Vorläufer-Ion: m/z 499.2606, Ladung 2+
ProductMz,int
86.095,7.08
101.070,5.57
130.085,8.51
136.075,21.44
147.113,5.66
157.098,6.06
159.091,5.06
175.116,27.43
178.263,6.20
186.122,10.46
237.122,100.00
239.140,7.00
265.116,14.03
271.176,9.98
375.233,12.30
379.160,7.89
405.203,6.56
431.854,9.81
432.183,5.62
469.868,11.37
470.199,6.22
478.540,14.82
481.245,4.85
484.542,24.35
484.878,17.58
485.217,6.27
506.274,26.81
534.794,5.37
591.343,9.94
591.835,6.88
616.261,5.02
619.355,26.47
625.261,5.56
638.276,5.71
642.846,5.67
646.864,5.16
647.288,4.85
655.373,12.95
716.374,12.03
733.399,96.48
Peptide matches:
* TYNLMSLR [99%]
Elemental formula: C43H72N12O13S
Calculated monoisotopic mass: 996.5063 Da
Share of listed intensity explained: 61%
Cleavages seen: 5 of 7
Order not shown by the fragments: T1-Y2, S6-L7
Peak annotations: a2 (237.122) | y6 (733.399) | y1 (175.116) | y4 (506.274) | y5 (619.355) | Imm-Y (136.075) | b2 (265.116) | y3 (375.233) | y6-NH3 (716.374) | y2-NH3 (271.176) | b3 (379.160) | Imm-L/I (86.095)

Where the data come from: Sample details: organism: Saccharomyces cerevisiae. Digestion: trypsin. These are HCD spectra.